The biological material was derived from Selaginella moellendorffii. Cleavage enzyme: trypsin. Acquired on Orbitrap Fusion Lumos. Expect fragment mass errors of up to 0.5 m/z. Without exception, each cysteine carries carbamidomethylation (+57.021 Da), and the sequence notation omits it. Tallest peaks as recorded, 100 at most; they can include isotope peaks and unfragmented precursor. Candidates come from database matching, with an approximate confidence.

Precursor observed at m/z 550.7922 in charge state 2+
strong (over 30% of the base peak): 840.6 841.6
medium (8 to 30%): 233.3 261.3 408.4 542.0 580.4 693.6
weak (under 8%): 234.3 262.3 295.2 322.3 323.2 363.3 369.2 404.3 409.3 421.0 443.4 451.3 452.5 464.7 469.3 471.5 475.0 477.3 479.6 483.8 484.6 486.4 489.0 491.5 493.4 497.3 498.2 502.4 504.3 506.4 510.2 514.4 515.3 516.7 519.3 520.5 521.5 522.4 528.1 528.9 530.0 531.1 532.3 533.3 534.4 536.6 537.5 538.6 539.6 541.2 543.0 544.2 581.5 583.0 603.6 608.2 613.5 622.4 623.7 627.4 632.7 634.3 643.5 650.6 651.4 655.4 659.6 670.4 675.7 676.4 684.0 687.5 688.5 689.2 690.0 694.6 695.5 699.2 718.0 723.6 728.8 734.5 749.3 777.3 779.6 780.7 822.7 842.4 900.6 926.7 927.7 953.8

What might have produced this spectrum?
* FIFLEEFR | firm, 99%

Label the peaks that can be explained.
233.3 a2; 261.3 b2; 322.3 y2; 408.4 b3; 409.3 b3 M+1; 421.0 y6++; 451.3 y3; 493.4 a4; 521.5 b4; 522.4 b4 M+1; 542.0 precursor-H2O++; 580.4 y4; 581.5 y4 M+1; 650.6 b5; 693.6 y5; 694.6 y5 M+1; 779.6 b6; 780.7 b6 M+1; 840.6 y6; 841.6 y6 M+1

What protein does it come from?
HMG box domain-containing protein (SELMODRAFT_75453, D8QNW7), residues 44 to 51; it is shared, with other genes numbering 1.

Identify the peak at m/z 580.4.
It is y4 at m/z 580.4: the last 4 residues (EEFR), charge 1+.